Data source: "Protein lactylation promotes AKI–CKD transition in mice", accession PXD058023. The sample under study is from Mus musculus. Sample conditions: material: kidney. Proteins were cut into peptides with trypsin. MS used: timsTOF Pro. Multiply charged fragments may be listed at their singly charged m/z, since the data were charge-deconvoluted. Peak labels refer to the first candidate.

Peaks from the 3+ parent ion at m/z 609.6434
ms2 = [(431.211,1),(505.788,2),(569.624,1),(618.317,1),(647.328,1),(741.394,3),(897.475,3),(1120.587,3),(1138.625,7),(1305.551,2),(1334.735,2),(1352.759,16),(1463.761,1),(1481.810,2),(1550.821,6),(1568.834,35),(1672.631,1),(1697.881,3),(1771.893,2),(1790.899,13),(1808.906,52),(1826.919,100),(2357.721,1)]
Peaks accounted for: 1826.919 is prec, 1568.834 is y13, 1352.759 is y11, 1138.625 is y10, 1550.821 is y13-H2O, 897.475 is y8, 741.394 is y12^2, 1697.881 is y14, 1481.810 is y12, 505.788 is y9^2, 1334.735 is y11-H2O, 647.328 is y6
Suggested sequence: EESEK(hib)QLHLAEAQTK
Probability: 0.90
Competing matches: n/a
PTMs: hydroxyisobutyrylation on K5
Molecular formula: C77H127N21O30
Mass error: +1.4 ppm
Bonds covered: 8 of 14
Protein's organism: Mus musculus